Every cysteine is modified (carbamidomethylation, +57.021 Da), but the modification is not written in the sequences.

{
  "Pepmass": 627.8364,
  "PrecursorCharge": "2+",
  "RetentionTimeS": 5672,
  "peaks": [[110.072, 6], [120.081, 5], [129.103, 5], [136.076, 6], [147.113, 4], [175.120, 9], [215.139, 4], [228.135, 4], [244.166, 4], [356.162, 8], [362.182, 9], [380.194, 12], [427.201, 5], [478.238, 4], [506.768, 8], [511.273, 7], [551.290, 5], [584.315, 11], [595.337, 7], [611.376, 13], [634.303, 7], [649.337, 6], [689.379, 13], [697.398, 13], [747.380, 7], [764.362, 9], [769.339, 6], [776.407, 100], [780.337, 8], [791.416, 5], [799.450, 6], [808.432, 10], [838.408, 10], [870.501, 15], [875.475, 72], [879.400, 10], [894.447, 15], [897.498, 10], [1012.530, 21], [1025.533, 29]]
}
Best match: EIHVSWLQSR
Match probability: 0.99
Other possibilities: none found
Modifications: none; Formula: C56H87N17O16; Error: +5.2 ppm; Bonds covered: 5 of 9; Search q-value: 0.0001; Protein's organism: Toxoplasma gondii; Neutral mass: 1253.658 Da
What each peak is: y1 +R = 175.120 | y5 = 689.379 | y6 +S = 776.407 | y7 +V = 875.475 | y8 +H = 1012.530 | y8(2+) = 506.768 | b3 +EIH = 380.194 | b3-H2O = 362.182 | a2 = 215.139 | imm. H = 110.072

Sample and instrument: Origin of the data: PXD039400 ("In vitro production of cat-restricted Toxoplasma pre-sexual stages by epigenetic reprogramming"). The study covers Homo sapiens and Toxoplasma gondii RH. The sample: strain: RH AP2XII-1 mAID / AP2XI-2 mAID; material: infected human foreskin fibroblast cells; genotype: AP2XII-1 and AP2XI-2 conditional double knockdown (auxin-inducible degron); treatment: indole-3-acetic acid (AP2 depletion); time: 48 h; medium: DMEM with 10% fetal bovine serum. Protease for the digest: trypsin. Mass spectrometer used: Q Exactive HF.